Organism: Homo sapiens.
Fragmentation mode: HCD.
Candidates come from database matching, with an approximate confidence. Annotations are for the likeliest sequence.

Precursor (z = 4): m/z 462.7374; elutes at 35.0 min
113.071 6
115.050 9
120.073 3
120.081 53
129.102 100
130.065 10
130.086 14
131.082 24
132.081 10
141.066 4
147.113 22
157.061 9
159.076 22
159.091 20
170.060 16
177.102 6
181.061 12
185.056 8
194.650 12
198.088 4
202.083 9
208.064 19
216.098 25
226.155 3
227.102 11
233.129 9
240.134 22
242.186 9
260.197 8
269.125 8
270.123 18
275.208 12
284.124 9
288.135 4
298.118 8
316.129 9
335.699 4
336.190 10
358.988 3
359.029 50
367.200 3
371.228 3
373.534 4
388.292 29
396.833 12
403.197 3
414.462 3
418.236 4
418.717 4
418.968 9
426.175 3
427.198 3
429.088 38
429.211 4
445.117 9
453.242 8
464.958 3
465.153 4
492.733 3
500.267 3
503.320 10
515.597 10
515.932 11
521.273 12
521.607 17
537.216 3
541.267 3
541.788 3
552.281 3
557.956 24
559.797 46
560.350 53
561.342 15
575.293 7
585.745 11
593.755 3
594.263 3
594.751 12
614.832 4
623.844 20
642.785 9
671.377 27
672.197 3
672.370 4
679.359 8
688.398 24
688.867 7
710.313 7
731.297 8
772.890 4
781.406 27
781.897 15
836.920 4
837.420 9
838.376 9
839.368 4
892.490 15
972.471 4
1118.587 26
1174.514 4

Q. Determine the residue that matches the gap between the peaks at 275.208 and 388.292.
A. The difference is 113.084, which corresponds to leucine or isoleucine (L/I), residue mass 113.084.

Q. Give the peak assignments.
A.
imm F	120.081
y1-H2O	129.102
y1-NH3	130.086
a2	131.082
b2-H2O	141.066
y1	147.113
b2	159.076
imm W	159.091
y3²⁺	194.650
SQ-H2O internal	198.088
SQ internal	216.098
KP internal	226.155
PE internal	227.102
LK internal	242.186
b3-H2O	269.125
y2	275.208
PEG internal	284.124
WE-CO internal	288.135
WE-H2O internal	298.118
WE internal	316.129
y6-H2O²⁺	335.699
y6-NH3²⁺	336.190
y10³⁺	373.534
y3	388.292
y7²⁺	418.236
y4	503.320
y13³⁺	521.273
y13³⁺+i	521.607
y10²⁺	559.797
y11²⁺	623.844
y6-NH3	671.377
y12-H2O²⁺	679.359
y6	688.398
y13-NH3²⁺	772.890
y13²⁺	781.406
y14-NH3²⁺	836.920
y8	892.490
y10	1118.587

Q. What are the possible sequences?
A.
  ASQWEKPEGFQGDLKK [99%]

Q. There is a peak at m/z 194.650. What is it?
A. For m/z 194.650, the assignment is y3²⁺: the last 3 residues (LKK), charge 2+.